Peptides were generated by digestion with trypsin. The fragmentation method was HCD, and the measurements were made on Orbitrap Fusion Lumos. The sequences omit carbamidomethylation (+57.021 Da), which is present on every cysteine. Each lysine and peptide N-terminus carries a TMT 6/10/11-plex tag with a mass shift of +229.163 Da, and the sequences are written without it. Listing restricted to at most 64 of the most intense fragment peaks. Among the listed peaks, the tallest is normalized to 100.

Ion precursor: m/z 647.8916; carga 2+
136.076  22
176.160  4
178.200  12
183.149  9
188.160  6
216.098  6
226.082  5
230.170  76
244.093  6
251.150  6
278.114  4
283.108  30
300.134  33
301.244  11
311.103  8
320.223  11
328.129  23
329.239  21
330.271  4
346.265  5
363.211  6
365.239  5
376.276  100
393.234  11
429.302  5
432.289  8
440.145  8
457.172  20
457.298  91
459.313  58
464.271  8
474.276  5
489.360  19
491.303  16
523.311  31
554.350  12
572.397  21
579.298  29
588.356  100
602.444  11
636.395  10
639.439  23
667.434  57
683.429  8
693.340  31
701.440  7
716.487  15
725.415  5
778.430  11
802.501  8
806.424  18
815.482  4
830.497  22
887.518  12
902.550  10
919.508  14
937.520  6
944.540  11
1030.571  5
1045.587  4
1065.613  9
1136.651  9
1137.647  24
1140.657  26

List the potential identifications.
YADNILK
Certainty: high

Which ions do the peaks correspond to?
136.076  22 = immonium Y
176.160  4 = ?
178.200  12 = ?
183.149  9 = ?
188.160  6 = ?
216.098  6 = ?
226.082  5 = ?
230.170  76 = tag ion
244.093  6 = ?
251.150  6 = ?
278.114  4 = ?
283.108  30 = ?
300.134  33 = ?
301.244  11 = ?
311.103  8 = ?
320.223  11 = ?
328.129  23 = ?
329.239  21 = ?
330.271  4 = ?
346.265  5 = ?
363.211  6 = ?
365.239  5 = a1
376.276  100 = y1
393.234  11 = b1
429.302  5 = ?
432.289  8 = ?
440.145  8 = ?
457.172  20 = ?
457.298  91 = ?
459.313  58 = ?
464.271  8 = b2
474.276  5 = ?
489.360  19 = y2
491.303  16 = ?
523.311  31 = ?
554.350  12 = ?
572.397  21 = ?
579.298  29 = b3
588.356  100 = ?
602.444  11 = y3
636.395  10 = ?
639.439  23 = ?
667.434  57 = ?
683.429  8 = ?
693.340  31 = b4
701.440  7 = ?
716.487  15 = y4
725.415  5 = ?
778.430  11 = a5
802.501  8 = ?
806.424  18 = b5
815.482  4 = ?
830.497  22 = ?
887.518  12 = ?
902.550  10 = y6
919.508  14 = b6
937.520  6 = ?
944.540  11 = ?
1030.571  5 = ?
1045.587  4 = ?
1065.613  9 = ?
1136.651  9 = ?
1137.647  24 = ?
1140.657  26 = ?

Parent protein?
UDP-N-acetylglucosamine transporter (Slc35a3, Q8R1T4), residues 265 to 271; the same sequence is also encoded elsewhere (other genes: 1).

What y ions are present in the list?
y1, y2, y3, y4 and y6.

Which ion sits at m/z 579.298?
Identity of m/z 579.298: b3 - the first 3 residues (YAD), charge 1+.

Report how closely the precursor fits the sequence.
The theoretical value, m/z 647.8922, yields a relative error of -0.9 ppm.